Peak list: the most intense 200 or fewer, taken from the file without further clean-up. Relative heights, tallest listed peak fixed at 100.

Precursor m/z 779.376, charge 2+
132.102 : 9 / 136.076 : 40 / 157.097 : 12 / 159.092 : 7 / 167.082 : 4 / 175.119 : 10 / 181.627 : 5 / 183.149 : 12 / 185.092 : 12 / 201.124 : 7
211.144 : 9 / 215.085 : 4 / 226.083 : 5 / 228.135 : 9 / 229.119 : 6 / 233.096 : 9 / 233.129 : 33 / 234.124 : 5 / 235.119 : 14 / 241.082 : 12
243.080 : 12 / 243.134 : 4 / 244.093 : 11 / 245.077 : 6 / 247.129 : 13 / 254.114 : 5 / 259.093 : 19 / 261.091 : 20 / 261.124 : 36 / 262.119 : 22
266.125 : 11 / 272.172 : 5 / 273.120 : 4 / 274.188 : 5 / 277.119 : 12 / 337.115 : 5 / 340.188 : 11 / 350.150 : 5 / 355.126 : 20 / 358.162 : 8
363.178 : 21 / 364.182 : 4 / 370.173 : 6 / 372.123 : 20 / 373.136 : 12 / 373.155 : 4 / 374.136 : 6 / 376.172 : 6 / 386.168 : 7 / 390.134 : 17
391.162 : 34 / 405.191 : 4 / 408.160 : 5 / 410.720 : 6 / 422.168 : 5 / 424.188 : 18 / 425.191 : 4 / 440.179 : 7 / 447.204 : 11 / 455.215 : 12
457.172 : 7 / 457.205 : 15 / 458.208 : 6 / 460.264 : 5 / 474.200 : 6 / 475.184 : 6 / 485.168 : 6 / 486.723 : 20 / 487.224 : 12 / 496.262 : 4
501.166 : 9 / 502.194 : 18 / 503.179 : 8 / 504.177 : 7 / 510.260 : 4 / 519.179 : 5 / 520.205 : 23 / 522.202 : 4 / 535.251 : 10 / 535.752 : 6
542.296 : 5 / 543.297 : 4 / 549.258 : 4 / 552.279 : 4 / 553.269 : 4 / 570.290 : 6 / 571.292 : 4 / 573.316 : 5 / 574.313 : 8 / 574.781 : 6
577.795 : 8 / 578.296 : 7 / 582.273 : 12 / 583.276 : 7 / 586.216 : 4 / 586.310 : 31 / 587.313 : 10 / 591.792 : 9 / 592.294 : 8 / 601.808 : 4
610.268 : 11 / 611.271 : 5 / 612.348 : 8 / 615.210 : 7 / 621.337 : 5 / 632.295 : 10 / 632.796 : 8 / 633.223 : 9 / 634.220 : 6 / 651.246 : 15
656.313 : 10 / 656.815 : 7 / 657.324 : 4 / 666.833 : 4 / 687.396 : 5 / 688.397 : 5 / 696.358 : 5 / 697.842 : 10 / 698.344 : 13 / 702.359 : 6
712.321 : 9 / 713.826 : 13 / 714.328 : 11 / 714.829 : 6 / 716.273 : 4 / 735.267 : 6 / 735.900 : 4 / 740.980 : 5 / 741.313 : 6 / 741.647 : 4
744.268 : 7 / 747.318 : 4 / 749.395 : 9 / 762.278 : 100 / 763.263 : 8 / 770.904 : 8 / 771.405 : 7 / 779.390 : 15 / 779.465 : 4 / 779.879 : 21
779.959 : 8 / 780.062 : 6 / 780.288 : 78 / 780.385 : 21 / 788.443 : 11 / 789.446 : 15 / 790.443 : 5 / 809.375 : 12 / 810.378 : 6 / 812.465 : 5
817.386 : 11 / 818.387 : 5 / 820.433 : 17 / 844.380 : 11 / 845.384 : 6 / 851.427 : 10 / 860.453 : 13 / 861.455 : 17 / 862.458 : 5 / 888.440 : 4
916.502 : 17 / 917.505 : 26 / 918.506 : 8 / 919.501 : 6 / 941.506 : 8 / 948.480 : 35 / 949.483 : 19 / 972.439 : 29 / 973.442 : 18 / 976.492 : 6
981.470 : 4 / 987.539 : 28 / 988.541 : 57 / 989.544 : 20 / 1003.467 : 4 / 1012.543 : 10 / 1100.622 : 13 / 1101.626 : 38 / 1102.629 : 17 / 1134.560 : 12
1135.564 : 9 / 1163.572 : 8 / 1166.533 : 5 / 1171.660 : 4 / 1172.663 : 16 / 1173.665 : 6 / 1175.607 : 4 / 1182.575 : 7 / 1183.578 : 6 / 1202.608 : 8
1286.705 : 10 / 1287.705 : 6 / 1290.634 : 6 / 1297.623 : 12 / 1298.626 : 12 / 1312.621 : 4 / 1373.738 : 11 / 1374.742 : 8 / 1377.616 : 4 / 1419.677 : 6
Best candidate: YPYWPHQPIEDL (confident)
Modifications: none; Theoretical neutral mass: 1556.7300 Da; Bond coverage: 11 of 11; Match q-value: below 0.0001; Protein: ATP synthase peripheral stalk subunit d, mitochondrial (Atp5pd, G3GTF9); Neutral mass: 1556.737 Da; Residues whose order the peaks leave open: none
What each peak is: 132.102: y1 | 247.129: y2 | 376.172: y3 | 586.310: y5 | 851.427: y7 | 948.480: y8 | 1134.560: y9 | 1297.623: y10 | 697.842: y11 2+ | 261.124: b2 | 424.188: b3 | 610.268: b4 | 844.380: b6 | 972.439: b7 | 486.723: b7 2+ | 535.251: b8 2+ | 1182.575: b9 | 591.792: b9 2+ | 656.313: b10 2+ | 713.826: b11 2+ | 229.119: y2-H2O | 358.162: y3-H2O | 696.358: y6-H2O | 233.129: a2 | 582.273: a4 | 340.188: internal PIE | 363.178: internal PHQ | 447.204: internal PYW | 455.215: internal PIED | 549.258: internal WPHQ | 573.316: internal PHQPI | 702.359: internal PHQPIE | 809.375: internal PYWPHQ | 136.076: imm Y | 159.092: imm W | 364.182: internal PHQ iso1 | 425.191: b3 iso1 | 487.224: b7 2+ iso1 | 535.752: b8 2+ iso1 | 583.276: a4 iso1 | 587.313: y5 iso1 | 592.294: b9 2+ iso1 | 611.271: b4 iso1 | 656.815: b10 2+ iso1 | 698.344: y11 2+ iso1 | 714.328: b11 2+ iso1 | 714.829: b11 2+ iso2 | 810.378: internal PYWPHQ iso1 | 845.384: b6 iso1 | 949.483: y8 iso1 | 973.442: b7 iso1 | 1135.564: y9 iso1 | 1183.578: b9 iso1 | 1298.626: y10 iso1
Probable co-eluting peptide: SPSNALAQTLNWVR, 2+, precursor 778.92. Ions: 175.119: y1 | 185.092: b2 | 274.188: y2 | 386.168: b4 | 457.205: b5 | 460.264: y3 | 570.290: b6 | 574.313: y4 | 687.396: y5 | 788.443: y6 | 916.502: y7 | 987.539: y8 | 1100.622: y9 | 1171.660: y10

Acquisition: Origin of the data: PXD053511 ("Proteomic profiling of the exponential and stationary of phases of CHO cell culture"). The sample was sourced from Cricetulus griseus. Conditions of this sample: strain: CHO-K1GS (non-antibody producing); material: cell pellet; medium: CD FortiCHO with 4 mM L-glutamine; treatment: cycloheximide before harvest; dose: 100 µg/ml for 5 min; time: 96 h (exponential phase). The digest was prepared with trypsin. Note that the data were acquired on Orbitrap Eclipse with HCD fragmentation.